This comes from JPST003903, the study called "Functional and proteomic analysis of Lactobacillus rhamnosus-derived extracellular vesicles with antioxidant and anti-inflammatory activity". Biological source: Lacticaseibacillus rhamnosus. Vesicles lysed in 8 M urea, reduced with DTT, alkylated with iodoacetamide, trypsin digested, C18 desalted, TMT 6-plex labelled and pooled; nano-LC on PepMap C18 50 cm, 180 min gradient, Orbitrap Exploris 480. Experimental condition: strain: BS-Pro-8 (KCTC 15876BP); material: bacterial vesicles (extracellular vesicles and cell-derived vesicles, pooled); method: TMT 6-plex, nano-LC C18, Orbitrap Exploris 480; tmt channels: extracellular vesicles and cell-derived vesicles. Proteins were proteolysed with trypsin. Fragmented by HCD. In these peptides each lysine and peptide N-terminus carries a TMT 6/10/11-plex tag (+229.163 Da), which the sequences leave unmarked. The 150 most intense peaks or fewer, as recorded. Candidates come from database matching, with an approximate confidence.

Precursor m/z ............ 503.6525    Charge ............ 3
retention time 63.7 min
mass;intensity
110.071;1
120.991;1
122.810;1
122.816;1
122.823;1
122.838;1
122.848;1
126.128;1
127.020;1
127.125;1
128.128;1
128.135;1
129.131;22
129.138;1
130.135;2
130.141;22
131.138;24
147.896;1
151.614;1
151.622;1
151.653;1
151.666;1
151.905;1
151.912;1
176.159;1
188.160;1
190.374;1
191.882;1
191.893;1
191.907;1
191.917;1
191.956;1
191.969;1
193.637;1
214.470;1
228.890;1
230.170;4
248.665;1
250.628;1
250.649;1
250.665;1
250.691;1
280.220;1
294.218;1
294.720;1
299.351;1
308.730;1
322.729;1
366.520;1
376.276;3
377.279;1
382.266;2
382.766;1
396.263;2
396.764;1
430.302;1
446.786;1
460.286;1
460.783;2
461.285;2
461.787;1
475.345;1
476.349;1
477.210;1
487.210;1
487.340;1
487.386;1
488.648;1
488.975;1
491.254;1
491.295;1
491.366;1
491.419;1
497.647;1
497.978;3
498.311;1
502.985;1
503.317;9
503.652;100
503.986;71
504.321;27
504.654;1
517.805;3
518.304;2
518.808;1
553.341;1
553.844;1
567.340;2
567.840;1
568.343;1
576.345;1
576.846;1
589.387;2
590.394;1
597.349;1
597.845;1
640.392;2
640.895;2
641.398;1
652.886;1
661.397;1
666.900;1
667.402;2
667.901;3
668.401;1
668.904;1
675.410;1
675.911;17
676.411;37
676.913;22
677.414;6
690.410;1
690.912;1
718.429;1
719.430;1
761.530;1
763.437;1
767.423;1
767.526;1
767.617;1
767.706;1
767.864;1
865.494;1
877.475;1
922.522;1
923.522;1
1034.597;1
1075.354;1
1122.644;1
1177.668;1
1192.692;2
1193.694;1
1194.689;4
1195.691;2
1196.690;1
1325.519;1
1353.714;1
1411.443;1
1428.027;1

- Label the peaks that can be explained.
  503.652: prec^3, 503.986: prec^3 isotope, 504.321: prec^3 2nd isotope, 131.138: tag reporter, 129.131: tag reporter, 130.141: tag reporter, 230.170: intact tag, 517.805: b5^2, 376.276: y1, 497.978: prec-NH3^3, 589.387: y3, 460.783: b4^2, 518.304: b5^2 isotope, 130.135: tag reporter, 567.340: b6^2, 461.285: b4^2 isotope, 396.263: b3^2, 127.125: tag reporter, 498.311: prec-NH3^3 isotope, 922.522: y6, 475.345: y2, 128.135: tag reporter, 504.654: prec^3 3rd isotope, 497.647: prec-H2O^3, 567.840: b6^2 isotope, 322.729: b2^2, 718.429: y4, 126.128: tag reporter, 294.218: b1^2, 128.128: tag reporter, 377.279: y1 isotope, 129.138: tag reporter, 518.808: b5^2 2nd isotope, 923.522: y6 isotope, 865.494: y5, 1034.597: b5, 719.430: y4 isotope, 396.764: b3^2 isotope, 294.720: b1^2 isotope, 476.349: y2 isotope, 568.343: b6^2 2nd isotope, 590.394: y3 isotope, 461.787: b4^2 2nd isotope

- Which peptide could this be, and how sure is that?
  KGFENVK
Match confidence: 0.99
Could also be: n/a